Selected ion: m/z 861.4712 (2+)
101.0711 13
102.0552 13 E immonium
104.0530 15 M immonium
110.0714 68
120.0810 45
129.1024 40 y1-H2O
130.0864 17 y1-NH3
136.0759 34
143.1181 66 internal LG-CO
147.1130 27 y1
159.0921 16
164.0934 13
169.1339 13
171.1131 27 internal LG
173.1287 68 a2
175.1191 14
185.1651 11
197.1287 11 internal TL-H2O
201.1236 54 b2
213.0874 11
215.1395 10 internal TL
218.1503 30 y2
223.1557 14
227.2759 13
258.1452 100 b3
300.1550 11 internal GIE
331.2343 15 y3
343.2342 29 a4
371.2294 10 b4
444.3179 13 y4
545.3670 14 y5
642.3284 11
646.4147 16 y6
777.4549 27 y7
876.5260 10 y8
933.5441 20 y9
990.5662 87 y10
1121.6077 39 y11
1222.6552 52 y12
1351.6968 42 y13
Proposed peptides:
- SLGIETMGGVMTTLIAK | very likely, 90%
PTMs: none; Chemical formula: C74H132N18O24S2; Calculated monoisotopic mass: 1720.9103 Da; Precursor mass error: +10.2 ppm; Bond coverage: 15 of 16; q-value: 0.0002; Neutral mass: 1720.928 Da; Residues the ladder does not order: S1-L2

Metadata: For digestion, trypsin was used. Note that fragmentation was by HCD.